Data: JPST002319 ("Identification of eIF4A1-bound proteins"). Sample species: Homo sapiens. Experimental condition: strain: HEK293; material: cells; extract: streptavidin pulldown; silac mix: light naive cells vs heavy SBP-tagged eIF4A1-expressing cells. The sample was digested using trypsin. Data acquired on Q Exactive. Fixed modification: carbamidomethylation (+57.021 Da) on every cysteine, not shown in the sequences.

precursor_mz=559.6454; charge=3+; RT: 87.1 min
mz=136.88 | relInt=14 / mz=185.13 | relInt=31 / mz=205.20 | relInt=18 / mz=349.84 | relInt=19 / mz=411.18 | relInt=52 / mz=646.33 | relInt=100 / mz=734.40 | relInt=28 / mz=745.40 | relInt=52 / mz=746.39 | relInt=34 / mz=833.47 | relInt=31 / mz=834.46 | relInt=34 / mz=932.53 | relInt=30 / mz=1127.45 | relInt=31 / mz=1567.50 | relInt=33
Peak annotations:
y1 +R[Label:13C(6)15N(4)] 185.13
y5 646.33
y6 +V 745.40
b3 +CLH 411.18
b6 +PLL 734.40
b7 +V 833.47
b8 +V 932.53
Suggested sequence: CLHPLLVVVSCLTR[Label:13C(6)15N(4)], 0.90
Molecular formula: C67[13C]6H127N17[15N]4O19S2 | Precursor error: +0.1 ppm | Share of listed intensity explained: 64% | Protein: ATP-dependent RNA helicase DHX30 (DHX30, Q7L2E3) | Location: 895-908 | Species: Homo sapiens